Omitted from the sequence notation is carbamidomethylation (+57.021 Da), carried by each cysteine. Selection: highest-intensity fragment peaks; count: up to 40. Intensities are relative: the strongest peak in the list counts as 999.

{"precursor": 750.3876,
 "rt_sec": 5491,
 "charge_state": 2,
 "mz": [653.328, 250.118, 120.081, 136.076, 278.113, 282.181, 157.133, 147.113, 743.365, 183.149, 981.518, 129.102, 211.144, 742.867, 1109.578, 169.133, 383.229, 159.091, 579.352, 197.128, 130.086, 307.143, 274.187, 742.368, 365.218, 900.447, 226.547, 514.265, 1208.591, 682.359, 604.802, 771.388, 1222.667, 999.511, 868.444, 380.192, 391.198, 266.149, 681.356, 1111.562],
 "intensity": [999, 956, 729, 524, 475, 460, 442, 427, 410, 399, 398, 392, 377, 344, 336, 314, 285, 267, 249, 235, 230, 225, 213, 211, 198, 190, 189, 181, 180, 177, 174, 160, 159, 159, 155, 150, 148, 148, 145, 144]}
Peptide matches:
1) NYIGAPLAWYGFK (99%)
Formula: C75H102N16O17 | Theoretical neutral mass: 1498.7609 Da | Precursor mass error: -0.2 ppm | Intensity explained: 47% | Bonds covered: 6 of 12 | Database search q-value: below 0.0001 | Organism: Fervidobacterium pennivorans | Neutral mass: 1498.761 Da
Explained peaks: 120.081 immonium F | 129.102 y1-18 | 130.086 y1-17 | 136.076 immonium Y | 147.113 y1 | 159.091 immonium W | 250.118 a2 | 278.113 b2 | 282.181 int. APL | 391.198 b3 | 514.265 y4 | 771.388 y6 | 981.518 y8 | 1109.578 y10 | 1222.667 y11

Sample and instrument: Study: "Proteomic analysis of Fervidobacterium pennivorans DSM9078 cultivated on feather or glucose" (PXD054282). Sample: Fervidobacterium pennivorans DSM 9078. Recorded for this sample: strain: DSM 9078; genome: CP003260. Proteolysis was carried out with trypsin. MS used: Orbitrap Exploris 480.